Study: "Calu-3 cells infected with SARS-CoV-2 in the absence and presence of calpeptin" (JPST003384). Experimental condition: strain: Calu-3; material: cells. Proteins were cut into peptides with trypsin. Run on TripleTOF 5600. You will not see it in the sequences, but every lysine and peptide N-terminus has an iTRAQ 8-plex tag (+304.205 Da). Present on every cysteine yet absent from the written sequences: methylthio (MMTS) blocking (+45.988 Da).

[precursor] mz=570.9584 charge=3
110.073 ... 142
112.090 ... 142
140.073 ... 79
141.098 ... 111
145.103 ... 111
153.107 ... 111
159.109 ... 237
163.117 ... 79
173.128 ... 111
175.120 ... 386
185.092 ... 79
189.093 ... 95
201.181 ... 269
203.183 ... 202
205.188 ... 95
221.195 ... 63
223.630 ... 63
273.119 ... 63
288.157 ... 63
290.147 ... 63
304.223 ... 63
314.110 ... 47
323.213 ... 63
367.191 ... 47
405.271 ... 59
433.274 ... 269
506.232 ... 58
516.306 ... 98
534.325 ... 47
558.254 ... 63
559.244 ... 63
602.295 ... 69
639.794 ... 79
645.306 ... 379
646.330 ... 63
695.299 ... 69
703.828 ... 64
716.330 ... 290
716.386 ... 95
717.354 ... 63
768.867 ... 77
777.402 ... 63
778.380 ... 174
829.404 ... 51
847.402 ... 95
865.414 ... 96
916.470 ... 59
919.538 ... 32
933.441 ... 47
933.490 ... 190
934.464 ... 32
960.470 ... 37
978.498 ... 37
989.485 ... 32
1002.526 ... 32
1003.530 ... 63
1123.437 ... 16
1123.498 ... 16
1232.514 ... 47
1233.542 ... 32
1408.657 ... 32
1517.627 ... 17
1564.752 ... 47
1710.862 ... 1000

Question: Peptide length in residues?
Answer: It has 12 residues.

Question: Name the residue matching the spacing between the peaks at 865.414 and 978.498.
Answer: Spacing 113.084 -> leucine or isoleucine (L/I), residue mass 113.084.

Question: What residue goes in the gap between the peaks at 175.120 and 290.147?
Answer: Here the gap is 115.027, a match for aspartate (D) with its residue mass of 115.027.

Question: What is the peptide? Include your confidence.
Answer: QTEDSLASERDR (very strong)

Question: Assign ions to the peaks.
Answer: y1 at 175.120, y3(2+) at 223.630, y2-NH3 at 273.119, y2 at 290.147, a1 at 405.271, b1 at 433.274, b2-H2O at 516.306, b2 at 534.325, y4-NH3 at 558.254, y11(2+) at 639.794, y5-NH3 at 645.306, b3-NH3 at 646.330, y6-NH3 at 716.330, b11(2+) at 768.867, b4 at 778.380, y7-NH3 at 829.404, b5-H2O at 847.402, b5 at 865.414, y8 at 933.490, b6 at 978.498, precursor at 1710.862

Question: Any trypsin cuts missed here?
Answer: The peptide has 1, after R10.